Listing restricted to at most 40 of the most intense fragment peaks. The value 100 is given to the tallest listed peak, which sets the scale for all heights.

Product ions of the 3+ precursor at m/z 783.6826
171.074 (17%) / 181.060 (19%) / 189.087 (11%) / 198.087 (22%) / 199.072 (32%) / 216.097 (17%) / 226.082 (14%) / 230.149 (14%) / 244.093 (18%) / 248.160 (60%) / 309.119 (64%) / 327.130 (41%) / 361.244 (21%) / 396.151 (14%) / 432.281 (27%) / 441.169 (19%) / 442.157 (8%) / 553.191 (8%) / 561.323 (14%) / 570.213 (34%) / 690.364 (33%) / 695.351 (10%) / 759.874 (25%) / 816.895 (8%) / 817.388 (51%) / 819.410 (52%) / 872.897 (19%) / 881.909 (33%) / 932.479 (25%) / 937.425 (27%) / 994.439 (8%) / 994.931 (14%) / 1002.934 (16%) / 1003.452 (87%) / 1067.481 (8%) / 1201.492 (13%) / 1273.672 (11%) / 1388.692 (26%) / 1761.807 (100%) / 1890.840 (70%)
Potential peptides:
- ESQNEEDEDRGQLEEEALTK: 99%
Formula: C93H149N27O44; Monoisotopic mass: 2348.0252 Da; Mass error: +0.3 ppm; Bonds covered: 12 of 19; Protein: Vacuolar protein sorting-associated protein 35 (SMACR_01064, A0A8S8ZM29); Location: 306-325; Taxon: Sordaria macrospora; Order not shown by the fragments: E1-N4, D7-E8, R10-Q12, T19-K20
Peak labels: 189.087 = a(2)+, 198.087 = SQ-H2O internal, 199.072 = b(2)-H2O+, 216.097 = SQ internal, 226.082 = NE-H2O internal, 230.149 = y(2)-H2O+, 244.093 = NE internal, 248.160 = y(2)+, 327.130 = b(3)-H2O+, 361.244 = y(3)+, 432.281 = y(4)+, 441.169 = b(4)-H2O+, 442.157 = b(4)-NH3+, 561.323 = y(5)+, 570.213 = b(5)-H2O+, 690.364 = y(6)+, 816.895 = y(14)++, 819.410 = y(7)+, 872.897 = y(15)-NH3++, 932.479 = y(8)+, 937.425 = y(16)-NH3++, 994.439 = y(17)-NH3++, 1273.672 = y(11)+, 1388.692 = y(12)+, 1761.807 = y(15)+, 1890.840 = y(16)+

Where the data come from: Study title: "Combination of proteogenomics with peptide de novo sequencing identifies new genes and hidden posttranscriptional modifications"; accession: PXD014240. The sample material stems from Sordaria macrospora. Recorded for this sample: strain: R19027 (wild type); genotype: wild type; genome: PRJNA391581; material: mycelium; time: 7 days; medium: BMM liquid medium; method: trypsin digestion, pH 8. The digestion used trypsin.